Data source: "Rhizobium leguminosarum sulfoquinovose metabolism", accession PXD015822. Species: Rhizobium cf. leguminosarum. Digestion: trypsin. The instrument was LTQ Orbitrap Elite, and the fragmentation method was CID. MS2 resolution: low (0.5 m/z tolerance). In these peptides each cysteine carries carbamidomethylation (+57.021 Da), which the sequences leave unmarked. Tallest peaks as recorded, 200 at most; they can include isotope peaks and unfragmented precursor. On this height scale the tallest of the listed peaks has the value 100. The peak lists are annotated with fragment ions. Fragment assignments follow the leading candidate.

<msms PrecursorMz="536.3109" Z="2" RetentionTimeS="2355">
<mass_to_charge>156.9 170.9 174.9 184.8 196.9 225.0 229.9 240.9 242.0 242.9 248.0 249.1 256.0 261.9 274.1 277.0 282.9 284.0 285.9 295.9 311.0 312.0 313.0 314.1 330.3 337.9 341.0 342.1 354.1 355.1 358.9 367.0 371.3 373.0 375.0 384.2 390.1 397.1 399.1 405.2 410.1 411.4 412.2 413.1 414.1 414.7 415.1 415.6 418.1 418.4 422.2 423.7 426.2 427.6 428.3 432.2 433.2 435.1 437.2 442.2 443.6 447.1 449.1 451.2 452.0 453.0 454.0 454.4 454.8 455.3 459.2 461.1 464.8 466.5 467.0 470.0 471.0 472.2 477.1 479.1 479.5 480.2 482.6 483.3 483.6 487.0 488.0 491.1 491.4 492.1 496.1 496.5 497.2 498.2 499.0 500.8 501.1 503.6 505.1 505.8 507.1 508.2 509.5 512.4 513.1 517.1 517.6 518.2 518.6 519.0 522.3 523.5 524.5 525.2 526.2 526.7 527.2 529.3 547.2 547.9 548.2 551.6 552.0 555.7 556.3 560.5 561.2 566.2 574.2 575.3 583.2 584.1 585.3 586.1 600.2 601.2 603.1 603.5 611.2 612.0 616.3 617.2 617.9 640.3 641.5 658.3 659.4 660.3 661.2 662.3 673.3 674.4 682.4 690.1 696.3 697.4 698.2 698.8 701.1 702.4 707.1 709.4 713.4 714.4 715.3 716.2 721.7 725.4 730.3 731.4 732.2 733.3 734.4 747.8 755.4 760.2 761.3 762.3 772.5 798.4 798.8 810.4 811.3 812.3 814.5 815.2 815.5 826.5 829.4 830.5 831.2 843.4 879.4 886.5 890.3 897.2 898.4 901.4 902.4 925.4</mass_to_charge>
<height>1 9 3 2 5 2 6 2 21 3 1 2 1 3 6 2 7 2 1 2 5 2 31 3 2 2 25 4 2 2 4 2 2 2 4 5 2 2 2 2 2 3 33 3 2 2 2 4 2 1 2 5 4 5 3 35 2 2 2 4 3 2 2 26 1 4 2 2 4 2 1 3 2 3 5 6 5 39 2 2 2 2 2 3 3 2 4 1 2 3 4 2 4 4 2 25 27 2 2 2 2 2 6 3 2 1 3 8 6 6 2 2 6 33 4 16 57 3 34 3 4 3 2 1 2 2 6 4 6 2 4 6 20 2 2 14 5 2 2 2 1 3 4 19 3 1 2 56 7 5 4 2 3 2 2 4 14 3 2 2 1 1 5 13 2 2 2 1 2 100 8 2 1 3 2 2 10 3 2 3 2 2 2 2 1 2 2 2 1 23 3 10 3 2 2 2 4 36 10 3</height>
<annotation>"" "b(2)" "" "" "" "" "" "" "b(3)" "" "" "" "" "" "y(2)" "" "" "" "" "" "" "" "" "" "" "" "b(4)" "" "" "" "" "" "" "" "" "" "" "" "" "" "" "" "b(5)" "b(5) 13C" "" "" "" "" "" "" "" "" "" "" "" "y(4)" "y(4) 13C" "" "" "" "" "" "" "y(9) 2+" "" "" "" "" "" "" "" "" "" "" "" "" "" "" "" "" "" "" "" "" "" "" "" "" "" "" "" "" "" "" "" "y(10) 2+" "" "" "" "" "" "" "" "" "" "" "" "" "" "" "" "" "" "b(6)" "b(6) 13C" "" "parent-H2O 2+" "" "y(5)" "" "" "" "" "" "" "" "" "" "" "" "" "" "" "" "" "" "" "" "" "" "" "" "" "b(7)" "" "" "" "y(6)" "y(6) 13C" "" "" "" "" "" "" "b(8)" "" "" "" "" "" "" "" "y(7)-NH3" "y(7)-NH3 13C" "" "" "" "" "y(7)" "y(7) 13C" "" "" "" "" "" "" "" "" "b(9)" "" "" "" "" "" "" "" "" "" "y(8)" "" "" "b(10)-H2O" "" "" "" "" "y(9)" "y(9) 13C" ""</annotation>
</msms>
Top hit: AVAVAIDGTVR
Estimated confidence: secure
Precursor mass error: -1.1 ppm
Matched intensity: 49%
Backbone bonds with an ion: 9 of 10